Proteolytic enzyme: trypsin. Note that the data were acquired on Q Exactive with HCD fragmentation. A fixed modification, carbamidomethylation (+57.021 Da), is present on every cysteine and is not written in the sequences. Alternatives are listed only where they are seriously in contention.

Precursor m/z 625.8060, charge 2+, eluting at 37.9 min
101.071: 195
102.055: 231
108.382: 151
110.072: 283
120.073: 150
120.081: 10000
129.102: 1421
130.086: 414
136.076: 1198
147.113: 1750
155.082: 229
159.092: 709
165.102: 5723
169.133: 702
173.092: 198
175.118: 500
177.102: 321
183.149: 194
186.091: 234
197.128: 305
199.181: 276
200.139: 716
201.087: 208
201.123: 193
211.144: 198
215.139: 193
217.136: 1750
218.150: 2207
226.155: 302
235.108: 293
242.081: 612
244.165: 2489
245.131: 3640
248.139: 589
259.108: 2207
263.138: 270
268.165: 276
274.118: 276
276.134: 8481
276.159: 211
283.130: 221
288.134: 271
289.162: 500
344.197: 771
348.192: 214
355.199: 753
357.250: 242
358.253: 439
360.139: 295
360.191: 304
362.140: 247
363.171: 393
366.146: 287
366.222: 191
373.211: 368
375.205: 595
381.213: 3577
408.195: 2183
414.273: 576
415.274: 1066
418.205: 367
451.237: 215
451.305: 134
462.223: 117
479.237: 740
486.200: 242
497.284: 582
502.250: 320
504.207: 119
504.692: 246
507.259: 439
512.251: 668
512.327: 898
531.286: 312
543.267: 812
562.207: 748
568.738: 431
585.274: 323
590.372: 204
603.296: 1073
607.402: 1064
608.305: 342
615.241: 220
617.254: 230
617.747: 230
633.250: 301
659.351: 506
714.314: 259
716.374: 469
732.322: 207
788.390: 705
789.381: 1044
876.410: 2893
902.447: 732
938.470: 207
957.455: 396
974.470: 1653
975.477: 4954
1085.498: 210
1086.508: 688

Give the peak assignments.
m/z 147.113: y1 +K
m/z 244.165: y2 +P
m/z 373.211: y3 +E
m/z 502.250: y4 +E
m/z 603.296: y5 +T
m/z 789.381: y6 +W
m/z 876.410: y7 +S
m/z 975.477: y8 +V
m/z 276.134: b2 +FQ
m/z 375.205: b3 +V
m/z 129.102: y1-H2O
m/z 130.086: y1-NH3
m/z 226.155: y2-H2O
m/z 355.199: y3-H2O
m/z 479.237: y8-H2O 2+
m/z 543.267: y9-H2O 2+
m/z 259.108: b2-NH3
m/z 248.139: a2
m/z 274.118: SW internal
m/z 288.134: WT internal
m/z 360.139: TEE internal
m/z 504.207: SWTE internal
m/z 101.071: imm Q
m/z 102.055: imm E
m/z 120.081: imm F
m/z 159.092: imm W

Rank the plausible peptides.
- FQVSWTEEPK	99%

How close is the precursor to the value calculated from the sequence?
Referenced to the computed m/z of 625.8062, the error is -0.4 ppm.

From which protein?
Translocon-associated protein subunit delta (PSYICH_LOCUS4434, A0A9P0CPS4), residues 79 to 88.

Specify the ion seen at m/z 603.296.
The signal at m/z 603.296 corresponds to y5, namely the last 5 residues (TEEPK), charge 1+.

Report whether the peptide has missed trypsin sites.
It has none.